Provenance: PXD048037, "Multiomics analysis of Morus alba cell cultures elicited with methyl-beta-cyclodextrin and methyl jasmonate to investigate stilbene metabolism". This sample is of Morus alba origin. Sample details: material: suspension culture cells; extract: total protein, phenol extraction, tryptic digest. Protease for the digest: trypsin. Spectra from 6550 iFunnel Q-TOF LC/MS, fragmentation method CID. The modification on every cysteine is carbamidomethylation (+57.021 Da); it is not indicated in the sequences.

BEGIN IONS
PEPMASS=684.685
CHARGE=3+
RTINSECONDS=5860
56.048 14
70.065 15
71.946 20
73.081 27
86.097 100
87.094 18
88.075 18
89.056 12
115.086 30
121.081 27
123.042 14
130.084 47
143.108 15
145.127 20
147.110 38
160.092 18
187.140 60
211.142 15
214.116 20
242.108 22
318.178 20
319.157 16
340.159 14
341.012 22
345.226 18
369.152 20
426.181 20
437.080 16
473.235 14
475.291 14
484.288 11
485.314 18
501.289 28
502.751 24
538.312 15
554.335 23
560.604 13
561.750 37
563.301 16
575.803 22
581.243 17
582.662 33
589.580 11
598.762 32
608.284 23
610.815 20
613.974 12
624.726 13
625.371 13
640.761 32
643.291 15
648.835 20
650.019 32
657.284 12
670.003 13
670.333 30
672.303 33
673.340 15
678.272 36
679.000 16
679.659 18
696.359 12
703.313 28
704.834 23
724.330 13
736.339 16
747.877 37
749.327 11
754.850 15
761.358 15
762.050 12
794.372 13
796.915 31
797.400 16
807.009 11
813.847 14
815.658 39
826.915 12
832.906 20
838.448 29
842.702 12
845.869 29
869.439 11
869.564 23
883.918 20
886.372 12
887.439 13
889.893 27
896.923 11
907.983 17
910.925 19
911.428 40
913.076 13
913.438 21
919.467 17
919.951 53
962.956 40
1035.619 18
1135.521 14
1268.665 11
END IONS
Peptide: unknown